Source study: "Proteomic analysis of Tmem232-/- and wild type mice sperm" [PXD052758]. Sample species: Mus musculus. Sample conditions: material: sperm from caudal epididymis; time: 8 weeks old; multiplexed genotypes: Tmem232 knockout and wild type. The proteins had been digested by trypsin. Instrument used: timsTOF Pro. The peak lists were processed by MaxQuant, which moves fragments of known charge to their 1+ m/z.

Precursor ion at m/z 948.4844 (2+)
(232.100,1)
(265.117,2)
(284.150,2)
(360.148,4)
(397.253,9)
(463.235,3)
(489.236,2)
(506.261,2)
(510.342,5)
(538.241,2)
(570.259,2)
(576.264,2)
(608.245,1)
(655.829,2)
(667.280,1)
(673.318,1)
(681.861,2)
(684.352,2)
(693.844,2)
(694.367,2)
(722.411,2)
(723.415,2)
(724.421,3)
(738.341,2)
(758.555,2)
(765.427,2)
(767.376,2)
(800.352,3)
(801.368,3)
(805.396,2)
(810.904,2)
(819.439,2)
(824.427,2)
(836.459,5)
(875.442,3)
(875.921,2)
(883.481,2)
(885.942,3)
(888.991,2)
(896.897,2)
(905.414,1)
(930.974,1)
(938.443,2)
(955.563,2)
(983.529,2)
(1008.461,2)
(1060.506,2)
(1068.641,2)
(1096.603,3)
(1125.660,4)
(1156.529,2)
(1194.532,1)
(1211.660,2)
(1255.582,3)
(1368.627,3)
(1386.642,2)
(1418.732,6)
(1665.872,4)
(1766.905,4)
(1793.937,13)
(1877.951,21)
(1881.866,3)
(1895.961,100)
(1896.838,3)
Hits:
#1 ETFVGHELFNPDIHLK (confidence 0.99)
Monoisotopic mass: 1894.9577 Da
Protein match: Actin-like protein 7A (Actl7a, Q9QY84)
Location: 120-135
Taxon: Mus musculus
Observed mass: 1894.954 Da
Order taken from the database: F3-G5, H6-E7, P11-D12, H14-L15
Fragment ions:
y3	397.253
y4	510.342
y11^2	681.861
y6	722.411
b7	800.352
y7-NH3	819.439
y14-H2O^2	824.427
y7	836.459
b15^2	875.442
y8	983.529
b9	1060.506
y9	1096.603
b10-H2O	1156.529
b12-H2O	1368.627
b12	1386.642
y14	1665.872
y15	1766.905
precursor	1895.961